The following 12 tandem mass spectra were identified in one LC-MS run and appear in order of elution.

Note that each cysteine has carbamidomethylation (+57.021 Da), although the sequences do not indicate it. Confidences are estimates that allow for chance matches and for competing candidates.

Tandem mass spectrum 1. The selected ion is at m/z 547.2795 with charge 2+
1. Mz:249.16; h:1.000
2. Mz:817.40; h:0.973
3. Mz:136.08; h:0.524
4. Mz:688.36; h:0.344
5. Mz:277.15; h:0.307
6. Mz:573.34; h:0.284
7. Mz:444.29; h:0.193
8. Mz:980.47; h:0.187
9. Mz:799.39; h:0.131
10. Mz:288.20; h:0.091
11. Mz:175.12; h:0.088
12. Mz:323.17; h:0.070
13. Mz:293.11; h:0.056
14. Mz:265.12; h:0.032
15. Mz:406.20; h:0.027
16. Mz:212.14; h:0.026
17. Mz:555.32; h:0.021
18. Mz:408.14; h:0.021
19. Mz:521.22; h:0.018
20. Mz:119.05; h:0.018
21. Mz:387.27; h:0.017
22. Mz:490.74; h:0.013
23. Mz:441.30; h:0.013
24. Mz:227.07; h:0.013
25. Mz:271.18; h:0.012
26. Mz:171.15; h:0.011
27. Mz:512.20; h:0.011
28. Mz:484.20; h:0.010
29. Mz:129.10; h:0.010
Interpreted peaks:
a2 249.16
y7 817.40
Imm-Y 136.08
y6 688.36
b2 277.15
y5 573.34
y4 444.29
y8 980.47
y7-H2O 799.39
y2 288.20
y1 175.12
internal-YE 293.11
internal-YE-CO 265.12
b3 406.20
y5-H2O 555.32
internal-YED 408.14
b4 521.22
y3 387.27
y8++ 490.74
y2-NH3 271.18
Hits:
  LYEDEGVIR (99%)
Source protein: NCK-interacting protein with SH3 domain (NCKIPSD, Q9NZQ3)
Neutral mass: 1092.544 Da

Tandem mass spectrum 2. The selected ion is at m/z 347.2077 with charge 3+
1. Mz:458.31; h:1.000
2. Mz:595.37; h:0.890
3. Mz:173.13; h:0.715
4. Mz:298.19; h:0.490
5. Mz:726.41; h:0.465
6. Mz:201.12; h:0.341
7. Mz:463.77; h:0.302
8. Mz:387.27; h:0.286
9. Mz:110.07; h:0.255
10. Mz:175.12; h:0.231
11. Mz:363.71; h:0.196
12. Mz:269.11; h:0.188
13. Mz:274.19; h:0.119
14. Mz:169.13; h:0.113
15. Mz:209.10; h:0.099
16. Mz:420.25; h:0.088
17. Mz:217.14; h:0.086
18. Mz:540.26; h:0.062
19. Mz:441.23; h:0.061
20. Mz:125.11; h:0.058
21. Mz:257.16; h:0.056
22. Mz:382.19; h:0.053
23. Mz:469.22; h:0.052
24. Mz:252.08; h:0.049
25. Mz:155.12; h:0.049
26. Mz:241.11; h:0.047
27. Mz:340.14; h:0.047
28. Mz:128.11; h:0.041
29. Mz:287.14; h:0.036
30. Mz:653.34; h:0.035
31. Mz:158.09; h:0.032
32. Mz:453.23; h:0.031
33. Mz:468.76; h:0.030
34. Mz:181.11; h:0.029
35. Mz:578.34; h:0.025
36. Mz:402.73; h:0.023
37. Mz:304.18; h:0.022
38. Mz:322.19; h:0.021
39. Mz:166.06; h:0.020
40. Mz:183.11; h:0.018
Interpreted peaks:
y4 458.31
y5 595.37
a2 173.13
y5++ 298.19
y6 726.41
b2 201.12
y8++ 463.77
y3 387.27
Imm-H 110.07
y1 175.12
y6++ 363.71
internal-MH 269.11
y2 274.19
internal-HA 209.10
y7++ 420.25
y2-NH3 257.16
internal-LMH 382.19
internal-MH-CO 241.11
internal-MHA 340.14
b6 653.34
y1-NH3 158.09
internal-LMHA 453.23
internal-HA-CO 181.11
y5-NH3 578.34
internal-HAI 322.19
b2-H2O 183.11
Hits:
  LSLMHAIVR (99%)
Source protein: NCK-interacting protein with SH3 domain (NCKIPSD, Q9NZQ3)
Neutral mass: 1038.601 Da

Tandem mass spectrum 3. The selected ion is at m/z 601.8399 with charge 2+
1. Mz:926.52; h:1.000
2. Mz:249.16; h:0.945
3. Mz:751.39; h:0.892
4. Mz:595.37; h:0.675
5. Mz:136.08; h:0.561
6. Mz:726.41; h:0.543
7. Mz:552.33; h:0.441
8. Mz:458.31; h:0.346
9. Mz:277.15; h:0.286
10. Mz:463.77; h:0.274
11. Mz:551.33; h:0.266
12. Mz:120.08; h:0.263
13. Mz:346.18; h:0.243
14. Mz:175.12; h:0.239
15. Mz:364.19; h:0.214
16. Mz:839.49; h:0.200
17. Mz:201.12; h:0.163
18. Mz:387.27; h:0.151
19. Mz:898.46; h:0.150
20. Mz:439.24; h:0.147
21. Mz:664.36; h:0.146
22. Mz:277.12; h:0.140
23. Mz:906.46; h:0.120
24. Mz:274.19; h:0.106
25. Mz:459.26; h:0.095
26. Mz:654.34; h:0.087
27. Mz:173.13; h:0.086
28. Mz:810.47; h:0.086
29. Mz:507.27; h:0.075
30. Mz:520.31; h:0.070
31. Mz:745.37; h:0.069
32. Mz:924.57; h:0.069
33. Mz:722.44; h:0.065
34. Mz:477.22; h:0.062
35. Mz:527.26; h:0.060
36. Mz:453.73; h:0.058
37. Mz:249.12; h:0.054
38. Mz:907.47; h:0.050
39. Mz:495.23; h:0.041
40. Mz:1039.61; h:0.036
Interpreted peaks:
y8 926.52
a2 249.16
y5 595.37
Imm-Y 136.08
y6 726.41
y4 458.31
b2 277.15
y8++ 463.77
b3-H2O 346.18
y1 175.12
b3 364.19
y7 839.49
internal-LS 201.12
y3 387.27
y2 274.19
b4-H2O 459.26
internal-LS-CO 173.13
y9++ 520.31
b6 745.37
y9 1039.61
Hits:
  YLSLMHAIVR (99%)
Source protein: NCK-interacting protein with SH3 domain (NCKIPSD, Q9NZQ3)
Neutral mass: 1201.665 Da

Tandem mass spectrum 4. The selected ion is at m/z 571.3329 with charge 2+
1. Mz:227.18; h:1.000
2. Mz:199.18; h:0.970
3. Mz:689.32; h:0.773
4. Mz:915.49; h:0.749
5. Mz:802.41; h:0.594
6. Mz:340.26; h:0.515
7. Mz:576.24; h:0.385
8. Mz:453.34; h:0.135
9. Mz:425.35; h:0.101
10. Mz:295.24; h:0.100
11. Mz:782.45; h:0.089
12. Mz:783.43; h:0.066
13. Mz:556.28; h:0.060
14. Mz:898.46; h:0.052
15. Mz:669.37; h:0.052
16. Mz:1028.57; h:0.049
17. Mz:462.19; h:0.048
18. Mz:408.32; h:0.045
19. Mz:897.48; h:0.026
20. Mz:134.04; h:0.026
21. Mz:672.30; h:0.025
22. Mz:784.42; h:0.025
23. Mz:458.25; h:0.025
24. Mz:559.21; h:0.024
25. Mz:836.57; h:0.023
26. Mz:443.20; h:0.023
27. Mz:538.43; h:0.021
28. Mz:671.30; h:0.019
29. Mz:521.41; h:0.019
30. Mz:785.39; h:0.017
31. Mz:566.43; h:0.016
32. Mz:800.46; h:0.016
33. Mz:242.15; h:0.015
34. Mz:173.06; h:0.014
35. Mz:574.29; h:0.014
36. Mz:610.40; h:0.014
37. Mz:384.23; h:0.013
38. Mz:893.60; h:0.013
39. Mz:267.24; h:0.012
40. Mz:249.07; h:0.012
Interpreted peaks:
b2 227.18
a2 199.18
y6 689.32
y8 915.49
y7 802.41
b3 340.26
y5 576.24
b4 453.34
a4 425.35
y8-NH3 898.46
y9 1028.57
y4 462.19
y8-H2O 897.48
y1 134.04
y6-NH3 672.30
y8++ 458.25
y5-NH3 559.21
b7 836.57
internal-NRGD 443.20
a5 538.43
b5 566.43
internal-GD 173.06
internal-LNR 384.23
b8 893.60
y2 249.07
Hits:
  LLLLLNRGDD (99%)
Source protein: NCK-interacting protein with SH3 domain (NCKIPSD, Q9NZQ3)
Neutral mass: 1140.651 Da

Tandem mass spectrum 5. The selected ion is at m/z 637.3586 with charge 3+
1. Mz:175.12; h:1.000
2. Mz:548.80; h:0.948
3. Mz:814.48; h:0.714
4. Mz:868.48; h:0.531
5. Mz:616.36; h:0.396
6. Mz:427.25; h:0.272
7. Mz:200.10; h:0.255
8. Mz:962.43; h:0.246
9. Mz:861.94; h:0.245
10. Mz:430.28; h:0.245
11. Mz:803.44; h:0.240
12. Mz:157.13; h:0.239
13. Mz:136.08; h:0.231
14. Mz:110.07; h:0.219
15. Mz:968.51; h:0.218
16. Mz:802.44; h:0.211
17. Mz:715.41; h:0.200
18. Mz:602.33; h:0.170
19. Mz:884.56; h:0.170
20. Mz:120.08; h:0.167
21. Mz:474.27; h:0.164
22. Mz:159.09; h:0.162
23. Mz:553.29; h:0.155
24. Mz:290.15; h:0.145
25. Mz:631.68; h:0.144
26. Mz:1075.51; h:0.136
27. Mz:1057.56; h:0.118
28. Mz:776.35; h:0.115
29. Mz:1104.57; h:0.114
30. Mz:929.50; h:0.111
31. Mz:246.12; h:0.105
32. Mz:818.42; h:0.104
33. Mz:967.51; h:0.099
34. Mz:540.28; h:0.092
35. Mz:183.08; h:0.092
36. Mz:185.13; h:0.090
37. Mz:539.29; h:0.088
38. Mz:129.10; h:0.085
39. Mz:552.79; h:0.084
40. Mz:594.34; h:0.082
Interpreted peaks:
y1 175.12
b9++ 548.80
y7 814.48
b15++ 868.48
b7++ 427.25
internal-QA 200.10
internal-AI-CO 157.13
y6 715.41
y5 602.33
y4 474.27
y2 290.15
parent-NH3+++ 631.68
y9 1057.56
y8 929.50
b9-NH3++ 540.28
internal-AI 185.13
Hits:
  RRLQGLEQDVLQAIDR (99%)
Source protein: NCK-interacting protein with SH3 domain (NCKIPSD, Q9NZQ3)
Neutral mass: 1909.054 Da

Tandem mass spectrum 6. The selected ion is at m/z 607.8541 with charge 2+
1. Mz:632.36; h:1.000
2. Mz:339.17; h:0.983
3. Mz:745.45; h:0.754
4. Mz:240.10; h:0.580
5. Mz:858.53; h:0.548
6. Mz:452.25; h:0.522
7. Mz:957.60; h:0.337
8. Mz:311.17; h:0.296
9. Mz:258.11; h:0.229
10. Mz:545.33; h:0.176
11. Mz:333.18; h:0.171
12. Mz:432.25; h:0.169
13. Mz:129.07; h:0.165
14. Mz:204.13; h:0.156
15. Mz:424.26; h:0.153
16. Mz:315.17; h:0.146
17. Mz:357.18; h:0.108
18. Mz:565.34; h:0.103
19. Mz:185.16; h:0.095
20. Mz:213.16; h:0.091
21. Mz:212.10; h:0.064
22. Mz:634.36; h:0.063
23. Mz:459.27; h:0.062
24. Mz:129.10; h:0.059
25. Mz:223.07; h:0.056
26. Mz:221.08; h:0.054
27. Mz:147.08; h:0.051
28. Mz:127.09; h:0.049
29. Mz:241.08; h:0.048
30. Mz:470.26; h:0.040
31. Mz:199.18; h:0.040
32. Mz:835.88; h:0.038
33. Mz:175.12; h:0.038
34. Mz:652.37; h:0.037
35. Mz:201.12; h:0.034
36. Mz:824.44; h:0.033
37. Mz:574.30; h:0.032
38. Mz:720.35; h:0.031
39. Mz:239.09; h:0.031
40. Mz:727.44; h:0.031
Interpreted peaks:
y6 632.36
b3-H2O 339.17
y7 745.45
b2-H2O 240.10
y8 858.53
b4-H2O 452.25
y9 957.60
b2 258.11
y5 545.33
y3 333.18
y4 432.25
y2 204.13
y3-H2O 315.17
b3 357.18
b5-H2O 565.34
internal-VL-CO 185.16
internal-VL 213.16
y1-H2O 129.10
b2-NH3 241.08
b4 470.26
b6-H2O 652.37
internal-LS 201.12
y7-H2O 727.44
Hits:
  EQVLLSLVEGK (99%)
Source protein: NCK-interacting protein with SH3 domain (NCKIPSD, Q9NZQ3)
Neutral mass: 1213.694 Da

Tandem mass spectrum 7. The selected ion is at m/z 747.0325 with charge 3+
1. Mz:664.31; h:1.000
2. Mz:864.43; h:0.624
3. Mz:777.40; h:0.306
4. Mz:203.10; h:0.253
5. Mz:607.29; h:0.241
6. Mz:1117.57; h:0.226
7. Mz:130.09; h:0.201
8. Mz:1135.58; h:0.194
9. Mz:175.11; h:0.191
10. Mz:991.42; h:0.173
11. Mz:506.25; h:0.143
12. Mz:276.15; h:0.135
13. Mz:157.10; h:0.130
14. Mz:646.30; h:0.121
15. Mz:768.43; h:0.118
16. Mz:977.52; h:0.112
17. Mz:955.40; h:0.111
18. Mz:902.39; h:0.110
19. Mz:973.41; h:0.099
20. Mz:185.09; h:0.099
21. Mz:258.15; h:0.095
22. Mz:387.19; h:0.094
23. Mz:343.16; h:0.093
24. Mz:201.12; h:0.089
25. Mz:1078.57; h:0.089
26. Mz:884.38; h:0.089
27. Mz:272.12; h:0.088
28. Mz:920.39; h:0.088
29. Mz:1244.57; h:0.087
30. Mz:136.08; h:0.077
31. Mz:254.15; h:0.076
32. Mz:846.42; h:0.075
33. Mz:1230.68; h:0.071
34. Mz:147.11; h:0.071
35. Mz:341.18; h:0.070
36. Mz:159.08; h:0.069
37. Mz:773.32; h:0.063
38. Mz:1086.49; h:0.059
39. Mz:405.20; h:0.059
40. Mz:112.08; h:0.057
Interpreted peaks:
y6 664.31
y8 864.43
y7 777.40
b2 203.10
y5 607.29
y11-H2O 1117.57
y1-NH3 130.09
y11 1135.58
a2 175.11
b10 991.42
y4 506.25
y2 276.15
y6-H2O 646.30
y9 977.52
b10-H2O 973.41
b2-H2O 185.09
y2-H2O 258.15
y3-H2O 387.19
b4-H2O 343.16
internal-LS 201.12
y10 1078.57
b3-H2O 272.12
b9 920.39
b13-H2O 1244.57
y8-H2O 846.42
y1 147.11
internal-SA 159.08
b8-H2O 773.32
b11-H2O 1086.49
y3 405.20
Hits:
  TTSASDDLEALGTLSLGTTEEK (99%)
Source protein: NCK-interacting protein with SH3 domain (NCKIPSD, Q9NZQ3)
Neutral mass: 2238.076 Da

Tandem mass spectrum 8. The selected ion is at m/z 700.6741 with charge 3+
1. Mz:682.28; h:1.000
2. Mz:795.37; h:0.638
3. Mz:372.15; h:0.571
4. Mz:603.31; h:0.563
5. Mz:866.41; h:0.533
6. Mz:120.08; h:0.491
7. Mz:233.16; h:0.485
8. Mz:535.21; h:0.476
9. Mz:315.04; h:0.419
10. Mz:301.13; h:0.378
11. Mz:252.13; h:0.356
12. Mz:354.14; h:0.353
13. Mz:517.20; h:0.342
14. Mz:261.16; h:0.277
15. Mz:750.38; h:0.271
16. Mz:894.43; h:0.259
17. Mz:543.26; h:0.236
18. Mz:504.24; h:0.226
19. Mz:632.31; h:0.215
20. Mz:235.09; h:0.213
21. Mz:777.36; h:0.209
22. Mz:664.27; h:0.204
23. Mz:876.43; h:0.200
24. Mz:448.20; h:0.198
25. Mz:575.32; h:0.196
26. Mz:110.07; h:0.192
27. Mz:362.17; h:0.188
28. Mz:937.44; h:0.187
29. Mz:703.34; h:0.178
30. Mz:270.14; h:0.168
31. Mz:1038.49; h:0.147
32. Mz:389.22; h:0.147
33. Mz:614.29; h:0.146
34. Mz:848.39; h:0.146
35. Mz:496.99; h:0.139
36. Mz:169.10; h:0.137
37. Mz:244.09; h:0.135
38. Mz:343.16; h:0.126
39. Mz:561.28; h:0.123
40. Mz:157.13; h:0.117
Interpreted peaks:
y5 682.28
y6 795.37
y3 372.15
b5 603.31
y7 866.41
Imm-F 120.08
a2 233.16
y4 535.21
internal-YH 301.13
internal-PAT-H2O 252.13
y3-H2O 354.14
y4-H2O 517.20
b2 261.16
b6 750.38
b8 894.43
b4 504.24
y2 235.09
y6-H2O 777.36
y5-H2O 664.27
b8-H2O 876.43
internal-FYH 448.20
a5 575.32
Imm-H 110.07
internal-DVF 362.17
y8 937.44
internal-PAT 270.14
y9 1038.49
b3 389.22
y7-H2O 848.39
internal-PA 169.10
internal-QD 244.09
internal-QDV 343.16
internal-IFYH 561.28
Hits:
  FLQDVFGSPATAAIFYHTD (99%)
Source protein: NCK-interacting protein with SH3 domain (NCKIPSD, Q9NZQ3)
Neutral mass: 2099.000 Da

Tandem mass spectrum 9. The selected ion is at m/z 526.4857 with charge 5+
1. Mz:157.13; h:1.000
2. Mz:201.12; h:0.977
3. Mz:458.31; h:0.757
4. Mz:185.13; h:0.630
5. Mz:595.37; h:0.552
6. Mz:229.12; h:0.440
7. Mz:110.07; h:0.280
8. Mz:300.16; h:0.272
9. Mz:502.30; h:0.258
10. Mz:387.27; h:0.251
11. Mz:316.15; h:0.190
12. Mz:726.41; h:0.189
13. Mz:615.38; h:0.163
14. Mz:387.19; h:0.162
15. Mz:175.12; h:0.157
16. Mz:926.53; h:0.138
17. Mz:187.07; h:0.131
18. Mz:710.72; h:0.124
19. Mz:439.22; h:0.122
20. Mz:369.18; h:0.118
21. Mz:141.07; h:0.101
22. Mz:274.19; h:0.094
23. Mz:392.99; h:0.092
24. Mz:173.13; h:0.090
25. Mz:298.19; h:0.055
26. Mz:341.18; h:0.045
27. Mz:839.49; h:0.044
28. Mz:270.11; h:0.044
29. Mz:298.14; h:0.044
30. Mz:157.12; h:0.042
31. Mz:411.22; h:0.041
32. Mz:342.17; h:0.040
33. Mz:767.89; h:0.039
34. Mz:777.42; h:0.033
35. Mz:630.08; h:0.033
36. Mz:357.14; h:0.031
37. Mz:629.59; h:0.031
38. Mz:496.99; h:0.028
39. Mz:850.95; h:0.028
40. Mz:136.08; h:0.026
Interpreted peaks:
a2 157.13
internal-LS 201.12
y4 458.31
b2 185.13
y5 595.37
internal-DL 229.12
Imm-H 110.07
b3 300.16
y3 387.27
internal-DLS 316.15
y6 726.41
internal-ADLS 387.19
y1 175.12
y8 926.53
internal-AD 187.07
y2 274.19
internal-LS-CO 173.13
y5++ 298.19
y7 839.49
internal-PGD 270.11
internal-DLS-H2O 298.14
internal-SPGD 357.14
Imm-Y 136.08
Hits:
  IADLSPGDKLRMEYLSLMHAIVR (90%)
Source protein: NCK-interacting protein with SH3 domain (NCKIPSD, Q9NZQ3)
Neutral mass: 2627.392 Da

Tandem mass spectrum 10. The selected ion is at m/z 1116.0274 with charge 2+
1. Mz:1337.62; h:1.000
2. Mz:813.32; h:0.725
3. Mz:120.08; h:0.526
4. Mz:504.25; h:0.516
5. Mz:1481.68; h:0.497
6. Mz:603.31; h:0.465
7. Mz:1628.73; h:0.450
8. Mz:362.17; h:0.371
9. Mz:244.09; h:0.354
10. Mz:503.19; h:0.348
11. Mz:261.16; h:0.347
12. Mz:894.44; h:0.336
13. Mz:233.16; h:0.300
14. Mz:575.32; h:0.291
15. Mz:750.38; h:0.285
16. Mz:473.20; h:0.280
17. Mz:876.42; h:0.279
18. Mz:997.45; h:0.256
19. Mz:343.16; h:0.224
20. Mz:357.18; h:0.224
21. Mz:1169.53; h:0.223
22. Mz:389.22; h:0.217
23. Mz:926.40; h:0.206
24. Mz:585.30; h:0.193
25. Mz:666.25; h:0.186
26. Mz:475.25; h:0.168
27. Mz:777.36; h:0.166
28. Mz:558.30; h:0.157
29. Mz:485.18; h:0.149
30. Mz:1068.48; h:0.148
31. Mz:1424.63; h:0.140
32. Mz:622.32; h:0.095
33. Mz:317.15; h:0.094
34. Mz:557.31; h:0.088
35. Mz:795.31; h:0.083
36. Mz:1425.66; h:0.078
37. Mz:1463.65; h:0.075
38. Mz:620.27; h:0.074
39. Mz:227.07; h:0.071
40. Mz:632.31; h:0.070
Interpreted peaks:
y12 1337.62
y6 813.32
Imm-F 120.08
b4 504.25
y14 1481.68
b5 603.31
y15 1628.73
internal-DVF 362.17
internal-QD 244.09
y4 503.19
b2 261.16
b8 894.44
a2 233.16
a5 575.32
b6 750.38
b8-H2O 876.42
y8 997.45
internal-QDV 343.16
internal-LQD 357.18
y10 1169.53
b3 389.22
y7 926.40
b5-H2O 585.30
y5 666.25
y4-H2O 485.18
y9 1068.48
y13 1424.63
y6-H2O 795.31
y14-H2O 1463.65
Hits:
  FLQDVFGSPATAAIFYHTDM (99%)
Source protein: NCK-interacting protein with SH3 domain (NCKIPSD, Q9NZQ3)
Neutral mass: 2230.040 Da

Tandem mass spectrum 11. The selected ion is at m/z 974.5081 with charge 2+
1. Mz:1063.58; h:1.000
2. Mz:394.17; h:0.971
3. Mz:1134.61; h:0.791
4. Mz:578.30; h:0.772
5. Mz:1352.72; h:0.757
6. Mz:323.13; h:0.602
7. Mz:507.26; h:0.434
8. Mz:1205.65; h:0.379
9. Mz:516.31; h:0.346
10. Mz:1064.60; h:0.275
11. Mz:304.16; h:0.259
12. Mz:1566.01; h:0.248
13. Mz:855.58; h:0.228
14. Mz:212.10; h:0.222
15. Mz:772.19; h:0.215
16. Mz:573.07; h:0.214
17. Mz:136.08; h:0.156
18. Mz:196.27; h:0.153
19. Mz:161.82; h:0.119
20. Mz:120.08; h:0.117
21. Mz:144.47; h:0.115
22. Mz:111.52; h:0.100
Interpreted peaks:
y9 1063.58
b4-H2O 394.17
y10 1134.61
b6-H2O 578.30
y12 1352.72
b3-H2O 323.13
b5-H2O 507.26
y11 1205.65
y4 516.31
y2 304.16
internal-PN 212.10
Imm-F 120.08
Hits:
  EPNALAFAAGETFLVLER (90%)
Source protein: NCK-interacting protein with SH3 domain (NCKIPSD, Q9NZQ3)
Neutral mass: 1947.002 Da

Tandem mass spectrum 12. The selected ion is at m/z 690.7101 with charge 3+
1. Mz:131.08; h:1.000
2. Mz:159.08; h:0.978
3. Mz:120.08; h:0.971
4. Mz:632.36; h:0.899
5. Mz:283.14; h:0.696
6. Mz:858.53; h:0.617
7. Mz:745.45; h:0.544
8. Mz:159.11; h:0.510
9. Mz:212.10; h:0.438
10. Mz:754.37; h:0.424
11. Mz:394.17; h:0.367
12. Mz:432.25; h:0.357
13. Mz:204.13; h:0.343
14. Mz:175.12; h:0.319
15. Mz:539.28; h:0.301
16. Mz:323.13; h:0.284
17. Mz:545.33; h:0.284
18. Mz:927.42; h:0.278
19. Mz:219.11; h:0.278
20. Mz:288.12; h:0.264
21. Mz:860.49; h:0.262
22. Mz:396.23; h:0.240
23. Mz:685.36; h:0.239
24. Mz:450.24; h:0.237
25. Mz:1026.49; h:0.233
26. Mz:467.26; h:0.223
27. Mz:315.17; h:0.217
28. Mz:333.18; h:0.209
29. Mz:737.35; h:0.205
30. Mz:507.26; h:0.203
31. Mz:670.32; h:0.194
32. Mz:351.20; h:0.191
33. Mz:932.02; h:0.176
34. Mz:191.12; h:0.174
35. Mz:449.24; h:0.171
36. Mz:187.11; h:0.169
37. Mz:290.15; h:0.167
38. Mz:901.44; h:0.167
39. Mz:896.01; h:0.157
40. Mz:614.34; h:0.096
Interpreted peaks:
y6 632.36
y8 858.53
y7 745.45
a2 159.11
y4 432.25
y2 204.13
internal-PASSPV 539.28
y5 545.33
y3-H2O 315.17
y3 333.18
b2 187.11
Hits:
  SVPASSPVMEQVLLSLVEGK (90%)
Source protein: NCK-interacting protein with SH3 domain (NCKIPSD, Q9NZQ3)
Neutral mass: 2069.108 Da

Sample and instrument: The sample was taken from Homo sapiens. The fragments were produced by HCD.